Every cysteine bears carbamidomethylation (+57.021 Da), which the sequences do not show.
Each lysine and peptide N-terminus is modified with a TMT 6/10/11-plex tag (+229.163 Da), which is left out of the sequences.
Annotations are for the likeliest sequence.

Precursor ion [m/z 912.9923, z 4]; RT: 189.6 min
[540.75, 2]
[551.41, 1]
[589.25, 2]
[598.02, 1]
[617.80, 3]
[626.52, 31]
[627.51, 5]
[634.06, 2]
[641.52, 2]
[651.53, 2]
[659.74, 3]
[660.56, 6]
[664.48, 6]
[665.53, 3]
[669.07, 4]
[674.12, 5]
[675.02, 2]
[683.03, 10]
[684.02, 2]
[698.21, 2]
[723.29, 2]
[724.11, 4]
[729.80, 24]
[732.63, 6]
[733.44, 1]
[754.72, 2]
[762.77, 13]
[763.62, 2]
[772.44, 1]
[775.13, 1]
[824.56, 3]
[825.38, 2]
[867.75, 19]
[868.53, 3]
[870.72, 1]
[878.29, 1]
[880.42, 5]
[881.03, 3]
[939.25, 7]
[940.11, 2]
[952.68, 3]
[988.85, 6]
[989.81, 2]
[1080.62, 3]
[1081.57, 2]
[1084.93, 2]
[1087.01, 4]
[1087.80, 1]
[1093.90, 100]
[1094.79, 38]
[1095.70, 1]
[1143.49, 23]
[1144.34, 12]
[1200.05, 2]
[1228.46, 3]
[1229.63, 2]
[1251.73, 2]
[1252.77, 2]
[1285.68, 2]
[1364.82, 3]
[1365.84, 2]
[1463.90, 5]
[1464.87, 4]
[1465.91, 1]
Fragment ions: y13 2+ (867.75); y14 2+ (939.25); y15 2+ (988.85); y17 2+ (1093.90); y17 3+ (729.80); y18 2+ (1143.49); y18 3+ (762.77); y20 2+ (1228.46); b4 (664.48); b5 (824.56); b6 (952.68); b7 (1080.62); b10 (1364.82); b10 2+ (683.03); b11 (1463.90); y14 3+ or b9 2+ (626.52); b4 isotope (665.53); b7 isotope (1081.57); b10 isotope (1365.84); b11 isotope (1464.87)
Ranking:
#1 YASICQQNGIVPIVE(+14.02)PEILPDGDHDLKR, 0.80
#2 YASICQQNGIVPIVEPE(+14.02)ILPDGDHDLKR, 0.10
Observed mass: 3647.940 Da

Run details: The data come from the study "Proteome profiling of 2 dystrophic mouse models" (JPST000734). organism=Mus musculus. The sample: strain: C57BL/6 background; material: tibialis anterior muscle; health: mixed: healthy and Duchenne muscular dystrophy models; time: 16 weeks of age; multiplexed genotypes: wild type, mdx, mdx52 (3 mice each). Digested with trypsin. Peptides were fragmented with CID and the spectra were recorded on Q Exactive. The fragment scans are low resolution (about ±0.5 m/z).